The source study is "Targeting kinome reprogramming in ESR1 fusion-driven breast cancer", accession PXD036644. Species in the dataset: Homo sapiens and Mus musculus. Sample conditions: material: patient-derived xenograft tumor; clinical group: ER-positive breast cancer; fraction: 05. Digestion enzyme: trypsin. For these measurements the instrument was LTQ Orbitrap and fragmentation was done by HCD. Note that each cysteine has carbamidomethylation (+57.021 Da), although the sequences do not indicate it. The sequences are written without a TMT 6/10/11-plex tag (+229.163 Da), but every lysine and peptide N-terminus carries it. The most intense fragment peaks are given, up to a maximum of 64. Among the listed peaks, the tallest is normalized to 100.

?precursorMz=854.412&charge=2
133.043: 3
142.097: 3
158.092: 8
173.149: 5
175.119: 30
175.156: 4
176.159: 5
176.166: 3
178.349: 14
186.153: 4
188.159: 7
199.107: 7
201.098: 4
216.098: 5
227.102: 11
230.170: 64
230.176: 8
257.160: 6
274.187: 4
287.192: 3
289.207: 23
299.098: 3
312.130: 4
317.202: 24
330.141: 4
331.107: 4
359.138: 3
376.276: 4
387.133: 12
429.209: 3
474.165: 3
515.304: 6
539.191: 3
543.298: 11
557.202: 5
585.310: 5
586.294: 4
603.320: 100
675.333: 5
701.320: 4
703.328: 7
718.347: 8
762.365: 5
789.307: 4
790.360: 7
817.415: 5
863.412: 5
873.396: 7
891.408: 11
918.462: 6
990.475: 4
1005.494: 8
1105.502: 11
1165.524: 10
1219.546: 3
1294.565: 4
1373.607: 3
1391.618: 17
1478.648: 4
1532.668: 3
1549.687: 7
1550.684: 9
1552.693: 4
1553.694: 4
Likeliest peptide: SPECSTVDGGSQVR (prob. 99%)
Calculated mass: 1706.8097 Da
Share of listed intensity explained: 79%
Cleavages seen: 11 of 13
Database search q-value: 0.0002
Precursor neutral mass: 1706.809 Da
Fragment assignments:
133.043 immonium C(cam)
158.092 y1-NH3
175.119 y1
199.107 PE-CO internal
216.098 SQ internal
227.102 PE internal
230.170 whole tag
257.160 y2-NH3
274.187 y2
289.207 a1
317.202 b1
330.141 GGSQ internal
387.133 PEC internal
474.165 PECS internal
515.304 a3
543.298 b3
585.310 y6-H2O
586.294 y6-NH3
603.320 y6
675.333 a4
701.320 y7-NH3
703.328 b4
718.347 y7
762.365 a5
790.360 b5
817.415 y8
863.412 a6
873.396 b6-H2O
891.408 b6
918.462 y9
990.475 b7
1005.494 y10
1105.502 b8
1165.524 y11
1219.546 b10
1294.565 y12
1373.607 y13-H2O
1391.618 y13